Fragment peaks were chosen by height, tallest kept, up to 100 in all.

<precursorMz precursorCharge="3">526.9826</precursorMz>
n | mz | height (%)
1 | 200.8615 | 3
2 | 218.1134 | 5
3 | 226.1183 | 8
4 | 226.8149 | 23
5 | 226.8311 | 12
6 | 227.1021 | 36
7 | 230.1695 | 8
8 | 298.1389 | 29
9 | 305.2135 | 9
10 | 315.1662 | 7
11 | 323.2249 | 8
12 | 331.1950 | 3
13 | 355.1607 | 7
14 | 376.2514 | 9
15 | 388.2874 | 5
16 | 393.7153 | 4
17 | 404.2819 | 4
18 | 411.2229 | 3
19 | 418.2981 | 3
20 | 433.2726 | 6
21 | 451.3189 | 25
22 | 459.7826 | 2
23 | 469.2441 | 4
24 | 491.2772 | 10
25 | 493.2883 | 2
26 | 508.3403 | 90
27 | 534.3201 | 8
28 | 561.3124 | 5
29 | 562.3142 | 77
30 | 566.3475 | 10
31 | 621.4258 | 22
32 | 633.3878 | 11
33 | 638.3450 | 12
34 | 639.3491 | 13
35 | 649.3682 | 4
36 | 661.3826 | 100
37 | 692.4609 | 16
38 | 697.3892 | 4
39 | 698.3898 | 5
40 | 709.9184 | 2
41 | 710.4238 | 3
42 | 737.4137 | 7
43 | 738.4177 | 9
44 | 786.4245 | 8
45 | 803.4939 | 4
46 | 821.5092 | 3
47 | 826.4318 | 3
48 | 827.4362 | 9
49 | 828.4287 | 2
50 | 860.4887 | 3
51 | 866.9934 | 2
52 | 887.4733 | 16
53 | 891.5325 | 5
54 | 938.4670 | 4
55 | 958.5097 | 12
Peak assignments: 451.32: y1, 508.34: y2, 621.43: y3, 692.46: y4, 821.51: y5, 459.78: y6(2+), 376.25: b1, 433.27: b2, 562.31: b3, 661.38: b4, 887.47: b6, 958.51: b7, 803.49: y5-H2O, 534.32: a3, 633.39: a4, 227.10: int. PE, 298.14: int. PEA, 411.22: int. PEAI, 305.21: whole tag
Peptide call: [TMTpro]-AGEVPEAIGK[TMTpro], probability 99%
PTMs: a TMTpro tag on the N-terminus and a TMTpro tag on K10
Theoretical neutral mass: 1577.9274 Da
Share of listed intensity explained: 68%
Bond coverage: 9 of 9
Protein match: Small ribosomal subunit protein uS5 (rpsE, Q6MJ29)
Position in protein: 53-62
Neutral mass: 1577.926 Da
Residues the ladder does not order: none

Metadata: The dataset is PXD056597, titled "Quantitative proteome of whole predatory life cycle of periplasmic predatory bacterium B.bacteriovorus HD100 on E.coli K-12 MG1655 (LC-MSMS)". Source organism: Bdellovibrio bacteriovorus HD100. Experimental condition: strain: HD100 and K-12 MG1655; material: cell pellet; genotype: wild type; medium: Ca/HEPES buffer. Protease: trypsin. Acquisition was done on Orbitrap Fusion Lumos.